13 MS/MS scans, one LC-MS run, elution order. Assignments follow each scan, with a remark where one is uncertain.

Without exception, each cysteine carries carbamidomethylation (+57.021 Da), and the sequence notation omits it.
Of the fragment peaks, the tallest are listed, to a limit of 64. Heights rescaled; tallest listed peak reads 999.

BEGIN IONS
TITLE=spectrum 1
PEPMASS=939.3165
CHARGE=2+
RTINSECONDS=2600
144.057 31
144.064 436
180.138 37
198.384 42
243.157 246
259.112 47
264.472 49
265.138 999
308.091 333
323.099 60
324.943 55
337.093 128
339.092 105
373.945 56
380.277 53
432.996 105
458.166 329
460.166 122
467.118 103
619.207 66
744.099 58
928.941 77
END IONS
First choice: unidentified

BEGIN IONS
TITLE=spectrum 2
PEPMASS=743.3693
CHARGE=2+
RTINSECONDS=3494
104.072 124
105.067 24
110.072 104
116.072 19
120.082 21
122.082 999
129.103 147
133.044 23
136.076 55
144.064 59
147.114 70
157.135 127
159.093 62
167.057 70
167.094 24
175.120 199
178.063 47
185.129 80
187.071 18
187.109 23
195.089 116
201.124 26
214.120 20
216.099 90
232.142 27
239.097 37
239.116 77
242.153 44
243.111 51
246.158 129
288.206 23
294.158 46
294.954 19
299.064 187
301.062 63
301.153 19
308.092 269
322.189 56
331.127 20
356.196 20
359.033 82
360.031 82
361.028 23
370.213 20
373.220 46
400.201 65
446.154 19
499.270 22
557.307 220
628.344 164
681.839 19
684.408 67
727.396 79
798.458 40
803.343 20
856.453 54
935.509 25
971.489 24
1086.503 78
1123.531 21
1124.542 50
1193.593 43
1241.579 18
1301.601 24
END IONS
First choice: ALSQDDLDAPSPTR
Reliability: very strong
PTMs: none | Formula: C61H100N18O25 | Explained intensity: 22% | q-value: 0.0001 | Stretches of unproven order: A1-L2, S3-Q4, L7-D8, P10-S11, P12-T13
Fragment assignments:
- 157.135: a2
- 175.120: y1
- 185.129: b2
- 331.127: SQD internal
- 356.196: y3-NH3
- 373.220: y3
- 446.154: SQDD internal
- 557.307: y5
- 628.344: y6
- 856.453: y8
- 971.489: y9
- 1086.503: y10
- 1301.601: y12

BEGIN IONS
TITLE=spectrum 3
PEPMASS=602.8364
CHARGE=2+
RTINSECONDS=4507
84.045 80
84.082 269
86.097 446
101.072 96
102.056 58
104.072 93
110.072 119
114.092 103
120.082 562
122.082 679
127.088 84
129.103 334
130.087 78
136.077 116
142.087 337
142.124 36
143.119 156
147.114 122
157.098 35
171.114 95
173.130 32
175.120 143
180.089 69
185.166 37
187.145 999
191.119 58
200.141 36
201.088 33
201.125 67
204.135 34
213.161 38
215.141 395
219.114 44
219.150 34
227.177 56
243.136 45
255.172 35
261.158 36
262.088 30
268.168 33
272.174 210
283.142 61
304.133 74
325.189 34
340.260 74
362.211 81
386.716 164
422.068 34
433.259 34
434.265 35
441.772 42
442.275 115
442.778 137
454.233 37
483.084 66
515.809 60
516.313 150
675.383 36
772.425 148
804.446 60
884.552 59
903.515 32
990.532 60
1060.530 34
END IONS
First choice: TIFAPTNEALK
Reliability: strong
PTMs: none | Formula: C55H89N13O17 | Explained intensity: 48% | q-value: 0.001 | Source protein: Putative fasciclin (A0A4D5RVM9) | Stretches of unproven order: T1-I2, P5-L10
Fragment assignments:
- 84.045: imm(E-H2O)
- 84.082: imm(K-NH3)
- 86.097: imm(L/I)
- 102.056: imm(E)
- 120.082: imm(F)
- 129.103: y1-H2O
- 130.087: y1-NH3
- 147.114: y1
- 187.145: a2
- 215.141: b2
- 362.211: b3
- 386.716: y7++
- 772.425: y7
- 990.532: y9

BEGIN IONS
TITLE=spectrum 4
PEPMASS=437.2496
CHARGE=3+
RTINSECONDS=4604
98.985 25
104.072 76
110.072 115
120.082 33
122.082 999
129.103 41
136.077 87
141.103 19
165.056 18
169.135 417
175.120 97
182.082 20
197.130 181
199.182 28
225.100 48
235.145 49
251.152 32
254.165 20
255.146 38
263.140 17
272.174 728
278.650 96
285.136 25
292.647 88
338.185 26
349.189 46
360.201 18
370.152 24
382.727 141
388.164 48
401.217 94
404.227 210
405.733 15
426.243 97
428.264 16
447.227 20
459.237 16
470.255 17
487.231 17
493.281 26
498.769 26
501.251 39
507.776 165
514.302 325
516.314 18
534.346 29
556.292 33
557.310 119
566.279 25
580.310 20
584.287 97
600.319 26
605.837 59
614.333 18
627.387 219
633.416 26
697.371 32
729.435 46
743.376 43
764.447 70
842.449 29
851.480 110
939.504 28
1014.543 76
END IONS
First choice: VPQPVQVGTQTR
Reliability: very weak
Fragment assignments:
- 169.135: a2
- 175.120: y1
- 197.130: b2
- 404.227: y3
- 493.281: y9++
- 557.310: y10++
- 605.837: y11++

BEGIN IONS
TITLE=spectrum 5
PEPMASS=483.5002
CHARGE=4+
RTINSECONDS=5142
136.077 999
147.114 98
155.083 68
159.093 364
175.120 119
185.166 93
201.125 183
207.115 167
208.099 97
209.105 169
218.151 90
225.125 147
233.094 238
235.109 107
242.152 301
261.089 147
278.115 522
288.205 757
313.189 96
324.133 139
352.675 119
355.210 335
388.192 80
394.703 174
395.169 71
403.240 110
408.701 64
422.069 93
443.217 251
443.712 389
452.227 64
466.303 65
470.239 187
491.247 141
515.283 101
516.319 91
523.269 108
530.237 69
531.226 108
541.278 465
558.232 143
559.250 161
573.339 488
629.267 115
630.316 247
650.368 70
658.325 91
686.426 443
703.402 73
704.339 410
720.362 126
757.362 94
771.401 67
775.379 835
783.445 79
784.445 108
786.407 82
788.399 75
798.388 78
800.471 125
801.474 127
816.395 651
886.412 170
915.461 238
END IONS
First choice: SGLKEDWVLQAYADHAK
Reliability: very strong
PTMs: none | Formula: C87H131N23O27 | Explained intensity: 59% | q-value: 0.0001 | Stretches of unproven order: S1-E5
Fragment assignments:
- 136.077: imm(Y)
- 147.114: y1
- 159.093: imm(W)
- 201.125: y2-NH3
- 207.115: AY-CO internal
- 209.105: HA internal
- 218.151: y2
- 235.109: AY internal
- 242.152: LQ internal
- 313.189: LQA internal
- 324.133: ADH internal
- 352.675: y6++
- 355.210: y3
- 388.192: y7++
- 395.169: ADHA internal
- 408.701: b7++
- 443.217: y8-H2O++
- 443.712: y8-NH3++
- 452.227: y8++
- 470.239: y4
- 515.283: b5
- 523.269: y5-H2O
- 541.278: y5
- 630.316: b6
- 704.339: y6
- 757.362: y7-H2O
- 775.379: y7
- 788.399: a7
- 798.388: b7-H2O
- 816.395: b7
- 886.412: y8-NH3
- 915.461: b8

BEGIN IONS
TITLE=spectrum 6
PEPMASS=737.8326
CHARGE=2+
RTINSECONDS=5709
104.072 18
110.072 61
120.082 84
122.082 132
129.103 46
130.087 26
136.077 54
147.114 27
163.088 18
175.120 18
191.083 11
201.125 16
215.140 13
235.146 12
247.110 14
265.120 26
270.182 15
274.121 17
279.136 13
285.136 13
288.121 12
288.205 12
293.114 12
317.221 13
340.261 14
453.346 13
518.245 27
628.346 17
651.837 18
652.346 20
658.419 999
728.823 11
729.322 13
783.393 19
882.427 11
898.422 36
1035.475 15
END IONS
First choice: EYFHDMFGMGIK
Reliability: very strong
PTMs: none | Formula: C68H95N15O18S2 | Explained intensity: 26% | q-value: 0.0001 | Source protein: Putative vitellogenin-1 (A0A4D5RGV6) | Stretches of unproven order: E1-Y2, F7-M9, G10-I11
Fragment assignments:
- 110.072: imm(H)
- 120.082: imm(F)
- 129.103: y1-H2O
- 130.087: y1-NH3
- 136.077: imm(Y)
- 147.114: y1
- 265.120: a2
- 293.114: b2
- 317.221: y3
- 518.245: y9++
- 652.346: y6
- 728.823: prec-H2O++
- 729.322: prec-NH3++
- 783.393: y7
- 898.422: y8
- 1035.475: y9

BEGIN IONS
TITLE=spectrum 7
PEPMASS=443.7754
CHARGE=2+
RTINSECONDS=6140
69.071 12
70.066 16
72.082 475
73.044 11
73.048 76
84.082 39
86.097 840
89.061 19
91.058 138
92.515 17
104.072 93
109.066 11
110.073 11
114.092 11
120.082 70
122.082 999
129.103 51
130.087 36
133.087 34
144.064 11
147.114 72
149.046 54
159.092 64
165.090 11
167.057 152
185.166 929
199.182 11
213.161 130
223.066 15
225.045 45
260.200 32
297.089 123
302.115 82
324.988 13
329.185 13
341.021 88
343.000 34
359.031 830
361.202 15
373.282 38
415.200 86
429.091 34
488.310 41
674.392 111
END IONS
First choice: VIWDLIK
Reliability: moderate
Fragment assignments:
- 72.082: imm(V)
- 84.082: imm(K-NH3)
- 86.097: imm(L/I)
- 129.103: y1-H2O
- 130.087: y1-NH3
- 147.114: y1
- 159.092: imm(W)
- 185.166: a2
- 213.161: b2
- 260.200: y2
- 302.115: WD internal
- 329.185: y5-NH3++
- 373.282: y3
- 415.200: IWD internal
- 488.310: y4
- 674.392: y5

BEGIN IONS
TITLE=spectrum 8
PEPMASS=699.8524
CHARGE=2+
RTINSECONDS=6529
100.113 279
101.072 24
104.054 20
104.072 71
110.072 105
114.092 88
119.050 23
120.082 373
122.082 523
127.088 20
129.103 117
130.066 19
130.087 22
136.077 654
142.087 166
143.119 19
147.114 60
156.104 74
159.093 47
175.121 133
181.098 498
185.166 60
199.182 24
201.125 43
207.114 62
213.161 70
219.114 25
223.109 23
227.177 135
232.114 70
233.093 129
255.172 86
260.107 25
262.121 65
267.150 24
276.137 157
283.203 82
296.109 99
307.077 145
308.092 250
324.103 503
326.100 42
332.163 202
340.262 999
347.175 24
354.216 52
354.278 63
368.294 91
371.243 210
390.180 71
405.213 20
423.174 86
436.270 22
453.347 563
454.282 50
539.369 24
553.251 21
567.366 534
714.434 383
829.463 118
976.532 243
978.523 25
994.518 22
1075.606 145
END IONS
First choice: YCVFDFPVPVR
Reliability: very strong
PTMs: only the fixed ones | Formula: C67H95N15O16S | Explained intensity: 37% | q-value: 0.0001 | Source protein: Actin depolymerizing factor, putative (8053400, B7PMY6) | Stretches of unproven order: Y1-C2, P7-V8, P9-V10
Fragment assignments:
- 120.082: imm(F)
- 136.077: imm(Y)
- 175.121: y1
- 296.109: a2
- 324.103: b2
- 354.216: y3-NH3
- 371.243: y3
- 423.174: b3
- 567.366: y5
- 714.434: y6
- 829.463: y7
- 976.532: y8
- 1075.606: y9

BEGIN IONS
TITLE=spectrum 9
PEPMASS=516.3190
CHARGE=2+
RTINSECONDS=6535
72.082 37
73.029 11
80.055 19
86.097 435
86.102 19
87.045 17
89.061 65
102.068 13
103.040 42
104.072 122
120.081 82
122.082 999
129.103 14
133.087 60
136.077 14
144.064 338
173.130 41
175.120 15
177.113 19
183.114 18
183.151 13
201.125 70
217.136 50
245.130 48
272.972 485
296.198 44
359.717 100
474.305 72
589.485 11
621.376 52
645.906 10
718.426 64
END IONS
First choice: LSLPFLVSR
Reliability: strong
PTMs: none | Formula: C49H82N12O12 | Explained intensity: 30% | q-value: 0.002 | Source protein: Protein ABHD14A (IscW_ISCW011874, B7QCU3) | Stretches of unproven order: L1-S2, L6-S8
Fragment assignments:
- 72.082: imm(V)
- 86.097: imm(L/I)
- 120.081: imm(F)
- 173.130: a2
- 175.120: y1
- 183.114: b2-H2O
- 201.125: b2
- 296.198: b3-H2O
- 359.717: y6++
- 474.305: y4
- 621.376: y5
- 718.426: y6

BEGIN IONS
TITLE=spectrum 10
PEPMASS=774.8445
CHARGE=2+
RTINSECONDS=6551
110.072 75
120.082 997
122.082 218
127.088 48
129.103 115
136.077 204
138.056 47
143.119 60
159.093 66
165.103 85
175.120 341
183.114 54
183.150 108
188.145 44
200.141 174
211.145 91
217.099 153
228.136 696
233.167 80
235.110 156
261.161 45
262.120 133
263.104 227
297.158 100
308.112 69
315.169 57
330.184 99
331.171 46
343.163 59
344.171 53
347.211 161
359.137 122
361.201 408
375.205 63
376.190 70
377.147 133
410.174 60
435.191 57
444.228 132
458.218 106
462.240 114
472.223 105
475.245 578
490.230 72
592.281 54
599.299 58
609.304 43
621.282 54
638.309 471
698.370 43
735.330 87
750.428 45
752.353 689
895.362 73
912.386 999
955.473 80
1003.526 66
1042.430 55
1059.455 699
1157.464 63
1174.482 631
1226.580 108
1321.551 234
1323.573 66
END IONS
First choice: GGIFDFCNYNWR
Reliability: very strong
PTMs: only the fixed ones | Formula: C71H93N19O19S | Explained intensity: 77% | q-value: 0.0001 | Source protein: Peritrophin A, putative (IscW_ISCW013029, B7QE81) | Stretches of unproven order: G1-I3
Fragment assignments:
- 120.082: imm(F)
- 136.077: imm(Y)
- 159.093: imm(W)
- 175.120: y1
- 200.141: a3
- 228.136: b3
- 233.167: IF-CO internal
- 235.110: FD-CO internal
- 261.161: IF internal
- 263.104: FD internal
- 344.171: y2-NH3
- 347.211: a4
- 361.201: y2
- 375.205: b4
- 376.190: IFD internal
- 410.174: FDF internal
- 458.218: y3-NH3
- 462.240: a5
- 472.223: b5-H2O
- 475.245: y3
- 490.230: b5
- 621.282: y4-NH3
- 638.309: y4
- 735.330: y5-NH3
- 752.353: y5
- 895.362: y6-NH3
- 912.386: y6
- 1042.430: y7-NH3
- 1059.455: y7
- 1157.464: y8-NH3
- 1174.482: y8
- 1321.551: y9

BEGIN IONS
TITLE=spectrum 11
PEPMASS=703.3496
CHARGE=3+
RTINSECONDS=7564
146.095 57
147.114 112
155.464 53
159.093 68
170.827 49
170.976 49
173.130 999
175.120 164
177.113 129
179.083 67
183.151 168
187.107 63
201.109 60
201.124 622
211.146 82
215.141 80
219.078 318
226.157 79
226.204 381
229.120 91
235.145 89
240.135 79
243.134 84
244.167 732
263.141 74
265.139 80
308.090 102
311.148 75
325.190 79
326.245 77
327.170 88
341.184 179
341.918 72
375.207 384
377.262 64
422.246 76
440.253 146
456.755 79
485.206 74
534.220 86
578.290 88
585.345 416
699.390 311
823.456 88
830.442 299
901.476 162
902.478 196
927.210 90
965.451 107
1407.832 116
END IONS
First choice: SIASVFNMDLEAMNPIMPK
Reliability: very strong
PTMs: none | Formula: C92H150N22O28S3 | Explained intensity: 63% | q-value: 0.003 | Source protein: Putative vitellogenin-1 (A0A4D5RGV6) | Stretches of unproven order: S1-I2, A3-D9, L10-E11, P15-I16
Fragment assignments:
- 147.114: y1
- 173.130: a2
- 183.151: PI-CO internal
- 187.107: SV internal
- 201.124: b2
- 211.146: PI internal
- 215.141: LE-CO internal
- 226.157: y2-H2O
- 229.120: DL internal
- 243.134: LE internal
- 244.167: y2
- 325.190: NPI internal
- 341.184: b4-H2O
- 375.207: y3
- 440.253: b5-H2O
- 585.345: y5
- 699.390: y6
- 830.442: y7
- 901.476: y8
- 965.451: b9

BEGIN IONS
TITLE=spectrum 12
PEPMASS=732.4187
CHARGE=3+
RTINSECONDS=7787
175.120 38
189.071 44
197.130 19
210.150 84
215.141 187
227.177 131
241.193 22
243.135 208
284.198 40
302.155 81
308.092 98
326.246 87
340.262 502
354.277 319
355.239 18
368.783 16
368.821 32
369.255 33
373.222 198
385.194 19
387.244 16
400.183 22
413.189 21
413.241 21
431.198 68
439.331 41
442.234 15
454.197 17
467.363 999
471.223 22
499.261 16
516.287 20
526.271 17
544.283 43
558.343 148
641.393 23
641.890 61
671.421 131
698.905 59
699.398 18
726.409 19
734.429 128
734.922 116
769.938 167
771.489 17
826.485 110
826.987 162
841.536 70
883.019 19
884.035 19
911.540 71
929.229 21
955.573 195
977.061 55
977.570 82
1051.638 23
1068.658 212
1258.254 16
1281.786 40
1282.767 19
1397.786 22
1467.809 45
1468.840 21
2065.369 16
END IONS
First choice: IEMGLLAADNVINAVLGKPTR
Reliability: very strong
PTMs: none | Formula: C96H167N27O29S | Explained intensity: 51% | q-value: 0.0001 | Source protein: Glyoxylate reductase/hydroxypyruvate reductase (8031760, B7PV15) | Stretches of unproven order: I1-E2, N10-V11, A14-V15, G17-K18, P19-T20
Fragment assignments:
- 175.120: y1
- 189.071: MG internal
- 215.141: a2
- 227.177: LL internal
- 243.135: b2
- 284.198: GLL internal
- 302.155: MGL internal
- 355.239: GLLA internal
- 373.222: y3
- 400.183: ADNV internal
- 413.189: b4-H2O
- 431.198: b4
- 442.234: DNVI internal
- 516.287: a5
- 526.271: b5-H2O
- 544.283: b5
- 558.343: y5
- 641.393: y12++
- 671.421: y6
- 698.905: y13++
- 726.409: prec-H2O+++
- 734.429: y14++
- 769.938: y15++
- 826.485: y16++
- 826.987: y16++ isotope
- 841.536: y8
- 883.019: y17++
- 911.540: y18++
- 955.573: y9
- 977.061: y19++
- 977.570: y19++ isotope
- 1051.638: y10-NH3
- 1068.658: y10
- 1281.786: y12

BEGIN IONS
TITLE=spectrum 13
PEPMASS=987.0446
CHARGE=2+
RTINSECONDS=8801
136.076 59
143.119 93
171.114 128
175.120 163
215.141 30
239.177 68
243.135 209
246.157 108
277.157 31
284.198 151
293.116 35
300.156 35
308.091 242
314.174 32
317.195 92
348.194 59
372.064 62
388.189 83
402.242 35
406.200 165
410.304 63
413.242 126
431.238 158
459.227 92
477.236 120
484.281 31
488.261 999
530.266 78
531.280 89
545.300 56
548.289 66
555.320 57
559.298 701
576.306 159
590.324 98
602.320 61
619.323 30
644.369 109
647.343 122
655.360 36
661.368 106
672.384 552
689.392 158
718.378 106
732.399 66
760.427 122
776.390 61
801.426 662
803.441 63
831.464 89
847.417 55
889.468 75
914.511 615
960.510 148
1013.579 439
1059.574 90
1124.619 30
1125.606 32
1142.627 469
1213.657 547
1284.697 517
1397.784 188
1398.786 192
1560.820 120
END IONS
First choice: unassigned

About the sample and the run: Species listed for the study: Ixodes scapularis and Oryctolagus cuniculus. The study identifies proteins forming the inner core layer of Ixodes scapularis attachment cement, aiming to find targets whose disruption would prevent tick feeding. Cement was isolated by laser-capture microdissection from cryosections of rabbit skin biopsies at sites where adult female ticks had been attached for 6 h or 24 h, and proteins were identified by LC-MS/MS, with unfed tick mouthparts used for comparison. Recorded for this sample: extract: urea protein extract, trypsin digest. Enzyme: trypsin. For these measurements the instrument was Q Exactive HF.